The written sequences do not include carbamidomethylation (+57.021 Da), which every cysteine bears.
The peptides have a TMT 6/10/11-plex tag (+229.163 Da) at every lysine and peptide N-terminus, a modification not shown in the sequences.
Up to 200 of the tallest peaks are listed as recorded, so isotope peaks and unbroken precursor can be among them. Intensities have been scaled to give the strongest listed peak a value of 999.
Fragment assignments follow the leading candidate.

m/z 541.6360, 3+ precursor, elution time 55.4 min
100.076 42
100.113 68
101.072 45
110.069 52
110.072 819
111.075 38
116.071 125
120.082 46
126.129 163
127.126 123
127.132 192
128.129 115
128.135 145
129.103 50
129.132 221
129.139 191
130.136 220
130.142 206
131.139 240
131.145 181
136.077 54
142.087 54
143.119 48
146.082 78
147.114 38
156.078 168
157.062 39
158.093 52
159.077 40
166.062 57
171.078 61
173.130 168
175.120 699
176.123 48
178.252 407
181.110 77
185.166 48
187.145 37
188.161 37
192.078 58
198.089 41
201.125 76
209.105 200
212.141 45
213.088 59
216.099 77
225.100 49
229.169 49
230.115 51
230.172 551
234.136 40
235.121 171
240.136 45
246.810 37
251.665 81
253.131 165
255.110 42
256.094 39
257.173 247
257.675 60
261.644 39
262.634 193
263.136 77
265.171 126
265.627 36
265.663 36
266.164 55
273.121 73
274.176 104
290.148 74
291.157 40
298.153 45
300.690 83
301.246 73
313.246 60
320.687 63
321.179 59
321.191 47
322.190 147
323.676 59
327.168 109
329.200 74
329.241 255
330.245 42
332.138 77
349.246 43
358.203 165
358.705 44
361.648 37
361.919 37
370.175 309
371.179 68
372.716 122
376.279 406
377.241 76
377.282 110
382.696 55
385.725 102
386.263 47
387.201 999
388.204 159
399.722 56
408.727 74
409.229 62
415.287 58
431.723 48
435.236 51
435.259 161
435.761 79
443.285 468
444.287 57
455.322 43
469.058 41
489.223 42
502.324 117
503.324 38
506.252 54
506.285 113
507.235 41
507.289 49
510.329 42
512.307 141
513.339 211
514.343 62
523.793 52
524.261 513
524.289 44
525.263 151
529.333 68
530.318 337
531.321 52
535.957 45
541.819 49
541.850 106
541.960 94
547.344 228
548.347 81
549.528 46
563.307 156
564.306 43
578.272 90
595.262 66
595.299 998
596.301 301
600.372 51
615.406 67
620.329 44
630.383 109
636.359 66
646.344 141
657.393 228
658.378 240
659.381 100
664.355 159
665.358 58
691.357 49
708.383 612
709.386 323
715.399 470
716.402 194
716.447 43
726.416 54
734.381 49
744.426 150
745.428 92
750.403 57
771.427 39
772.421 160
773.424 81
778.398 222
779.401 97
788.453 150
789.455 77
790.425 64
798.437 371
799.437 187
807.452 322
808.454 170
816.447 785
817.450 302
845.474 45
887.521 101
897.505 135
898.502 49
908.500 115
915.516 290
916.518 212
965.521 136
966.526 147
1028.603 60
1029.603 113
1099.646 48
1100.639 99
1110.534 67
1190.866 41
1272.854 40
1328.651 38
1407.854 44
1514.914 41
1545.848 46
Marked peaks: y1 +R (175.120) | y2 +D (290.148) | y3 +P (387.201) | y4 +H (524.261) | y4^2 (262.634) | y5 +A (595.299) | y5^2 (298.153) | y6 +I (708.383) | y7 +V (807.452) | y8 +T (908.500) | y9 +G (965.521) | b1 +V (329.241) | b2 +N (443.285) | b3 +S (530.318) | b4 +Q (658.378) | b5 +G (715.399) | b6 +T (816.447) | b7 +V (915.516) | b8 +I (1028.603) | b9 +A (1099.646) | y1-17 (158.093) | y2-17 (273.121) | y3-17 (370.175) | y4-18 (506.252) | y4-17 (507.235) | y5-17 (578.272) | y6-17 (691.357) | y7-17 (790.425) | b3-18 (512.307) | b6-18 (798.437) | b7-18 (897.505) | a1 (301.246) | a2 (415.287) | a3 (502.324) | a4 (630.383) | a6 (788.453) | a7 (887.521) | precursor-17^3 (535.957) | int. GT (159.077) | int. TV-28 (173.130) | int. AH-28 (181.110) | int. SQ-18 (198.089) | int. TV (201.125) | int. AH (209.105) | int. PD (213.088) | int. SQ (216.099) | int. HP (235.121) | int. IAH (322.190) | immonium Q (101.072) | immonium H (110.072) | whole tag (230.172) | tag reporter (126.129) | tag reporter (127.126) | tag reporter (127.132) | tag reporter (128.129) | tag reporter (128.135) | tag reporter (129.132) | tag reporter (129.139) | tag reporter (130.136) | tag reporter (130.142) | tag reporter (131.139) | tag reporter (131.145) | immonium H+i (111.075) | y1+i (176.123) | y4^2+i (263.136) | b1+i (330.245) | y3-17+i (371.179) | y3+i (388.204) | b2+i (444.287) | a3+i (503.324) | y4+i (525.263) | b3+i (531.321) | y5+i (596.301) | b4+i (659.381) | y6+i (709.386) | b5+i (716.402) | a6+i (789.455) | b6-18+i (799.437) | y7+i (808.454) | b6+i (817.450) | b7-18+i (898.502) | b7+i (916.518) | y9+i (966.526)
Candidate: VNSQGTVIAHPDR [99%]
Mods: only the fixed ones | Formula: C66[13C]4H116N21[15N]O22 | Error: +7.5 ppm | Backbone bonds with an ion: 12 of 12 | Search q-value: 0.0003 | Residues whose order the peaks leave open: none

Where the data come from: Material from Desulfitobacterium hafniense DCB-2 was analysed. The sample: strain: DCB-2; material: cells; extract: OFF-Gel peptide fraction; fraction: 10. The proteins had been digested by trypsin. Setup: Orbitrap Fusion Lumos, HCD.